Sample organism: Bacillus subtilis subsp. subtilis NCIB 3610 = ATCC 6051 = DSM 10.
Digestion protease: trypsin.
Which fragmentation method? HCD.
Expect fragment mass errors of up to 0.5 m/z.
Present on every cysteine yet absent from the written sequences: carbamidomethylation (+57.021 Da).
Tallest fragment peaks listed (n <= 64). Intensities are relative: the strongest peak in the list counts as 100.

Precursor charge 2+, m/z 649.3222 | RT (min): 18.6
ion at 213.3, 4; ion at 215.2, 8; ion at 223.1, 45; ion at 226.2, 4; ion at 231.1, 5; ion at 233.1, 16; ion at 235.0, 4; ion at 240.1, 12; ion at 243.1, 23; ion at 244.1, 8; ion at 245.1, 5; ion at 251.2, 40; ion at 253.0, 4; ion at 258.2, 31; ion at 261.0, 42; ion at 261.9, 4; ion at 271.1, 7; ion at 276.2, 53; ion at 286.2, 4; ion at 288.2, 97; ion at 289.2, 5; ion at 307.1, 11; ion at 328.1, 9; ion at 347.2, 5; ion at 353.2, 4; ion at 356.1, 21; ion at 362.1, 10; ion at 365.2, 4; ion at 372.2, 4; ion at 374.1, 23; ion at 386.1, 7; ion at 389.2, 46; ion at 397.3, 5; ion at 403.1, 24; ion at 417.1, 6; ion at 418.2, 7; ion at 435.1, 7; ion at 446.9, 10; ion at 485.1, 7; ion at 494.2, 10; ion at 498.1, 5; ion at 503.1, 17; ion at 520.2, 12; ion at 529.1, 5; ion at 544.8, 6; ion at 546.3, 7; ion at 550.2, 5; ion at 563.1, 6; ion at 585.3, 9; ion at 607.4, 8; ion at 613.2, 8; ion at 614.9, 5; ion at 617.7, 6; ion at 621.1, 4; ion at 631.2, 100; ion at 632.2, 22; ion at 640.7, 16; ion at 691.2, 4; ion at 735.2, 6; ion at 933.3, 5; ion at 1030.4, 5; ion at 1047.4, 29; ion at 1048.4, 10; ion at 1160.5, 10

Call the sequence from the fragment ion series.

The 2+ precursor ion, m/z 649.3222, has neutral mass 1296.630 Da.

y series, C-terminal end first, starting from the mass of water plus a proton (19.018):
y2 307.1: +288.1 = possibly C(+57.02) + K/Q
y3 435.1: +128.0 = K/Q
y4 563.1: +128.0 = K/Q
y5 691.2: +128.1 = K/Q
y 1047.4: +356.2 = an unread stretch
y 1160.5: +113.1 = L/I
Remainder from the last y ion to MH+: 137.1 = H

We read the b series from the N-terminus, starting from a proton (1.007):
b2 251.2: +250.2 = possibly H + L/I, or S + Y
b3 365.2: +114.0 = N
b4 494.2: +129.0 = E
b5 607.4: +113.2 = L/I

These steps get as far as HLNEL(K/Q)(K/Q)(K/Q)(288.1 Da), leaving the gaps open. L is written for L/I.

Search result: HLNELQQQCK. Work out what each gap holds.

C[Carbamidomethyl]K accounts for the 288.1 gap (calc. 288.126).
Total: 1296.624 Da calculated, 1296.630 Da from the precursor.

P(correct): 99%
Peak labels: 223.1 is a2 | 251.2 is b2 | 1047.4 is y8 | 233.1 is b2-H2O | 307.1 is y2 | 1160.5 is y9 | 1048.4 is y8 13C | 494.2 is b4 | 607.4 is b5 | 435.1 is y3 | 546.3 is y4-NH3 | 418.2 is y3-NH3 | 417.1 is y3-H2O | 563.1 is y4 | 347.2 is b3-H2O | 1030.4 is y8-NH3 | 691.2 is y5 | 365.2 is b3